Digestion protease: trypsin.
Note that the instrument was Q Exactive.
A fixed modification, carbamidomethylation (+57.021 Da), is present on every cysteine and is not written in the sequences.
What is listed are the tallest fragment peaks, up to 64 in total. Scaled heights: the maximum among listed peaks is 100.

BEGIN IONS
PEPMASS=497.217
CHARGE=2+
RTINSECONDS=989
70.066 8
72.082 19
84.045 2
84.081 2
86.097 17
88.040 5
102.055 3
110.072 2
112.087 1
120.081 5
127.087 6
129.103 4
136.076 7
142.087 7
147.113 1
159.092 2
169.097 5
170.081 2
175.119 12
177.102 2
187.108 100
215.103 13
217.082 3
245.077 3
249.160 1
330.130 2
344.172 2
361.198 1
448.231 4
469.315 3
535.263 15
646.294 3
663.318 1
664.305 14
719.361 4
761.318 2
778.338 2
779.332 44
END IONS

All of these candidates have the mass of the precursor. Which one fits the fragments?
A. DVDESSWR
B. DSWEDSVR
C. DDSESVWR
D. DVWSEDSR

A fits best.

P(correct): 0.99
Assigned peaks:
a2: 187.108
y6: 779.332
Imm-V: 72.082
y4: 535.263
y5: 664.305
b2: 215.103
y1: 175.119
a1: 88.040
y3: 448.231
int. DE: 245.077
int. ES: 217.082
Imm-E: 102.055
y5-H2O: 646.294
y6-H2O: 761.318
y2-NH3: 344.172
Imm-E-H2O: 84.045
Imm-W: 159.092
b3: 330.130
y2: 361.198
Imm-R-NH3: 112.087